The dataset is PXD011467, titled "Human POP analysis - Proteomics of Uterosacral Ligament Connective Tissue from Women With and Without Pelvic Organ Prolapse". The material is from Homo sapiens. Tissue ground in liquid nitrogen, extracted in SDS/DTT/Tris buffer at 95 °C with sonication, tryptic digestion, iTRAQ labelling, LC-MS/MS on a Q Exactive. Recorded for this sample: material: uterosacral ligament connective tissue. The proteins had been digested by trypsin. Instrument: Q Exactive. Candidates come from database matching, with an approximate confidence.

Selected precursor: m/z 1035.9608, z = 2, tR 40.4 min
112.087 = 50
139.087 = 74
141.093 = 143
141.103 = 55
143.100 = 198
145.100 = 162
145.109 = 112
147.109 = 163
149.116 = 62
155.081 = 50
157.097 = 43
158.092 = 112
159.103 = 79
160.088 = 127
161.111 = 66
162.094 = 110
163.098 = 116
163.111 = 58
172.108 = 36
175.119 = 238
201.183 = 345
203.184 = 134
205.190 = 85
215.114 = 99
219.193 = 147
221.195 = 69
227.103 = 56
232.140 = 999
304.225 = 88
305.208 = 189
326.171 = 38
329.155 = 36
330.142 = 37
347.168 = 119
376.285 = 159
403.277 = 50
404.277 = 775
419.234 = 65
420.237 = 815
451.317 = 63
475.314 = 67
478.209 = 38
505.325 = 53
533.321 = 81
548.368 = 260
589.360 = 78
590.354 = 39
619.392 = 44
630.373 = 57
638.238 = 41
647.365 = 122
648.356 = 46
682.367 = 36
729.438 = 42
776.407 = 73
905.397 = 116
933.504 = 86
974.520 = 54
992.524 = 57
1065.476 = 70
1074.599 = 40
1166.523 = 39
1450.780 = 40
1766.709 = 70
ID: [+304.2054]-DINEC[+57.0215]ETPGIC[+57.0215]MN[+0.9840]GR (near certain, 99%)
Molecular formula: C75[13C]7H135N24[15N]O31S3
Share of listed intensity explained: 39%
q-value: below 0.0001
Protein match: Fibrillin-1 (FBN1, P35555)
Location: 613-627
Protein's organism: Homo sapiens
Neutral mass: 2069.907 Da
Order taken from the database: C5-E6, P8-I10
What each peak is: 112.087 -> R-NH3 immonium; 158.092 -> y1-NH3; 175.119 -> y1; 215.114 -> y2-NH3; 232.140 -> y2; 329.155 -> y3-H2O; 330.142 -> y3-NH3; 347.168 -> y3; 420.237 -> b1; 478.209 -> y4; 505.325 -> a2; 533.321 -> b2; 638.238 -> y5; 647.365 -> b3; 776.407 -> b4; 905.397 -> y8; 1065.476 -> b6; 1166.523 -> b7